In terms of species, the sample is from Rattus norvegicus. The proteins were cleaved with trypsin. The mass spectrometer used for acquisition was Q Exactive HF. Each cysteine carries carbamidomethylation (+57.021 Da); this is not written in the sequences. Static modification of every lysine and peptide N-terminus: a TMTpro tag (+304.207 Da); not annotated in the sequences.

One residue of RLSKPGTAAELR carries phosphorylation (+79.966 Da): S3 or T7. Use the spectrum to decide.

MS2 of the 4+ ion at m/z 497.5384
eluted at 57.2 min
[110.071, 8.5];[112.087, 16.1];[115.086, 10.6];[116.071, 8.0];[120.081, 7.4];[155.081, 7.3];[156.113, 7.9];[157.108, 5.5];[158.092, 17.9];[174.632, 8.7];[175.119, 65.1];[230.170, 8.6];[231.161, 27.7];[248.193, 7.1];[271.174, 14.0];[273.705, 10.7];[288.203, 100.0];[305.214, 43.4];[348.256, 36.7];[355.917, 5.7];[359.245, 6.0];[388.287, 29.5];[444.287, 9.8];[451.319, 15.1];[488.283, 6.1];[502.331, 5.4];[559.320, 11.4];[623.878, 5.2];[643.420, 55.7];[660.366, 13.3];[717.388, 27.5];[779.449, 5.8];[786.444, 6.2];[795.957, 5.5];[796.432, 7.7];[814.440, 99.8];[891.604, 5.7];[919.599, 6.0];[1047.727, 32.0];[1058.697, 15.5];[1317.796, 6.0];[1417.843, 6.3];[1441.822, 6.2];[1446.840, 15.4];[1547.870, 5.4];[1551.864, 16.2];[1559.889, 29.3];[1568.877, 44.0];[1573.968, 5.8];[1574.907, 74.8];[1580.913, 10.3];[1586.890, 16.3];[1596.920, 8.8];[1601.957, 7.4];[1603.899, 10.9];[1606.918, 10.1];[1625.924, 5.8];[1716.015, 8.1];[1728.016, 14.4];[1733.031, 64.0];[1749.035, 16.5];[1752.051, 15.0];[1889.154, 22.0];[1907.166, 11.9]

Ion evidence (y6+ at 660.366, y7+ at 717.388 and y8+ at 814.440) fits S3, not T7. So it is S3: RLS(+79.97)KPGTAAELR.

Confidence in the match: almost certain
Interpreted peaks:
y1+	175.119
y2+	288.203
y4+	488.283
y5+	559.320
y6+	660.366
y7+	717.388
y8+	814.440
y9++	623.878
b1++	231.161
y1-H2O+	157.108
y1-NH3+	158.092
y2-NH3+	271.174
y8-H2O+	796.432
b3-H3PO4+	643.420
b10-H3PO4+	1601.957
imm R-NH3	112.087
tag ion	305.214